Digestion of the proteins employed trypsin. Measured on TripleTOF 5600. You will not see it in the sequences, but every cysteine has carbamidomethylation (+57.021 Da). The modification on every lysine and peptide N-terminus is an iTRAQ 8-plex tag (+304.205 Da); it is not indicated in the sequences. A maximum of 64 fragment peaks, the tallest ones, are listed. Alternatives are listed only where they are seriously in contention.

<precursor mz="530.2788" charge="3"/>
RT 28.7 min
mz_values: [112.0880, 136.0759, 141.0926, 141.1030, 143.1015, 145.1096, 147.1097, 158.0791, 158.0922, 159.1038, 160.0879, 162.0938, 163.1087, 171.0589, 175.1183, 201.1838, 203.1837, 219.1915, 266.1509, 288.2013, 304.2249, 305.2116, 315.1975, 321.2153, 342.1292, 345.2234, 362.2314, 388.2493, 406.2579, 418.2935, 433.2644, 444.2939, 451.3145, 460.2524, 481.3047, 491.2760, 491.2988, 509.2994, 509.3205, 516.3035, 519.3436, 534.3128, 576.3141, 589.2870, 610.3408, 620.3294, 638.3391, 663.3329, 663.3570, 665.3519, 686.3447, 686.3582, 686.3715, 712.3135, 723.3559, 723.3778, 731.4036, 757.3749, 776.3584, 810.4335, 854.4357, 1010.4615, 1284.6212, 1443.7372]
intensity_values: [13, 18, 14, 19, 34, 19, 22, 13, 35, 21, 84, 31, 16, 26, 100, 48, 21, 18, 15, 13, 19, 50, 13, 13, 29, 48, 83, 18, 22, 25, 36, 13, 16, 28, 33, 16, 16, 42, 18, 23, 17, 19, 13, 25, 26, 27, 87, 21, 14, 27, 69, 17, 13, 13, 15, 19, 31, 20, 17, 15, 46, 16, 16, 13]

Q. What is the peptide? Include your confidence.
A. GFEPPAPEDLGR
ID confidence: confident, 99%

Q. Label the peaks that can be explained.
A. 175.1183 y1; 345.2234 y3; 460.2524 y4; 589.2870 y5; 686.3447 y6; 757.3749 y7; 854.4357 y8; 362.2314 b1; 509.2994 b2; 638.3391 b3; 158.0922 y1-NH3; 491.2988 b2-H2O; 620.3294 b3-H2O; 481.3047 a2; 610.3408 a3; 266.1509 int PPA; 342.1292 int PED; 112.0880 imm. R-NH3; 305.2116 whole tag

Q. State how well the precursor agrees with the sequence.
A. The theoretical m/z is 530.2806, which gives an error of -3.4 ppm.